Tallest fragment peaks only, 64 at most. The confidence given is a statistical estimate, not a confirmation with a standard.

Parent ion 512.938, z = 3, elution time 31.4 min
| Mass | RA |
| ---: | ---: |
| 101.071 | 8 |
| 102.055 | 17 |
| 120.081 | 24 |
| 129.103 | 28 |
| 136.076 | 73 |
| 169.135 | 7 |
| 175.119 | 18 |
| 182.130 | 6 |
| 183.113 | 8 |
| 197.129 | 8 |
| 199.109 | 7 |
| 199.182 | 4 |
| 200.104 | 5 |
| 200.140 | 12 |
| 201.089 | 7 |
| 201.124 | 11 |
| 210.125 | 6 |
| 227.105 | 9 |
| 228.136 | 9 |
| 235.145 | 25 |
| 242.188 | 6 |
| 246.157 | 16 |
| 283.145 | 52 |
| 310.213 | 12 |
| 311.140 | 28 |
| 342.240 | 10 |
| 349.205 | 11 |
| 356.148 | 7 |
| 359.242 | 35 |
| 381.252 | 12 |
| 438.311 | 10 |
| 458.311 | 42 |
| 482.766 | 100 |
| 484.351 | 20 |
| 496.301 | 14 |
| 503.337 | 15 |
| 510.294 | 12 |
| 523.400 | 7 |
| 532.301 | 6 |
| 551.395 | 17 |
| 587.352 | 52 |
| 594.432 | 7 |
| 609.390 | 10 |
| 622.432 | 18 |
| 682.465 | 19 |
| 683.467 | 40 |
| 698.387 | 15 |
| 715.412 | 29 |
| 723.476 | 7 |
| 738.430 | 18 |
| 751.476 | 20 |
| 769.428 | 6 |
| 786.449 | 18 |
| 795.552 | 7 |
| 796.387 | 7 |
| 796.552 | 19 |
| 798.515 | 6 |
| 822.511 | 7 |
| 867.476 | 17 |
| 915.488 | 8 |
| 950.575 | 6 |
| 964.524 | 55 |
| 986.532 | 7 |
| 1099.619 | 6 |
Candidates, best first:
1. YFYVPEELHALR - 0.99
Mods: none
Formula: C74H105N17O19
Theoretical neutral mass: 1535.7773 Da
Matched intensity: 45%
Bonds covered: 9 of 11
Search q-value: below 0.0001
Protein: Amino acid ABC transporter, ATP-binding protein (DVU_0968, Q72DG1)
Organism: Nitratidesulfovibrio vulgaris
Matched peaks: 102.055 -> immonium E, 120.081 -> immonium F, 136.076 -> immonium Y, 169.135 -> internal-VP-CO, 175.119 -> y1+, 197.129 -> internal-VP, 199.109 -> internal-PE-CO, 227.105 -> internal-PE, 283.145 -> a2+, 311.140 -> b2+, 356.148 -> internal-PEE, 359.242 -> y3+, 482.766 -> y8++, 496.301 -> y4+, 532.301 -> y9++, 609.390 -> y5+, 738.430 -> y6+, 867.476 -> y7+, 964.524 -> y8+
Likely co-fragmented peptide: KIPVLAEAQEVIAR (3+, m/z 512.98): 242.188 -> b2+, 246.157 -> y2+, 438.311 -> b4+, 458.311 -> y4+, 551.395 -> b5+, 587.352 -> y5+, 622.432 -> b6+, 715.412 -> y6+, 751.476 -> b7+, 786.449 -> y7+, 822.511 -> b8+, 915.488 -> y8+, 950.575 -> b9+, 986.532 -> y9+, 1099.619 -> y10+

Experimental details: The study covers Nitratidesulfovibrio vulgaris str. Hildenborough and Methanococcus maripaludis S2. Sample details: material: whole cells; medium: CCMA medium, anaerobic, 37 °C; time: stationary phase. Proteins were subjected to digestion with trypsin. Recorded with HCD fragmentation (instrument: Orbitrap Exploris 480).